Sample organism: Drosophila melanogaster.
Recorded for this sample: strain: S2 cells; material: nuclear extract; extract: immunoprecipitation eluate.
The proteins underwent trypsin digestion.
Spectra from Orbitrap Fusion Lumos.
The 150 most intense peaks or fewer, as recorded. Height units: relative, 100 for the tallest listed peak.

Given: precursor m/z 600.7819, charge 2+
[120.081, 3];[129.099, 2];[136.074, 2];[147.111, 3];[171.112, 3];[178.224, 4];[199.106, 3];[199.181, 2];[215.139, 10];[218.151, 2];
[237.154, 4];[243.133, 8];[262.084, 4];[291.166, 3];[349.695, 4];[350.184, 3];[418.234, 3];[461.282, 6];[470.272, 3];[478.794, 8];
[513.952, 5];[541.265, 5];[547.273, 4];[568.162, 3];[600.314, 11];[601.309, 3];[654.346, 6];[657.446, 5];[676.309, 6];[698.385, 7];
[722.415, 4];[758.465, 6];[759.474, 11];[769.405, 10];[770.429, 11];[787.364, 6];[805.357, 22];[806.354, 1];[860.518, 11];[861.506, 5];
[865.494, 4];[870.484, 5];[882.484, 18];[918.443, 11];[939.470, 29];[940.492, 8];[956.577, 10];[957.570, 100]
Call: TC[+57.0215]GDLLSYSGK
Confidence in the match: strong
Chemical formula: C50H81N13O19S; Precursor mass error: +0.0 ppm; Bonds covered: 5 of 10; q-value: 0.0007; Residues the ladder does not order: T1-C2, G3-L5, S7-Y8, S9-G10
Fragment matches:
147.111 y1
291.166 y3
541.265 y5
654.346 y6
939.470 y9
262.084 b2
136.074 imm. Y
Probably co-isolated: AKLEQQALLEEEAEAK/3 at m/z 600.65, with y2 218.151, y5 547.273, y6 676.309, b6 698.385, y7 805.357, y8 918.443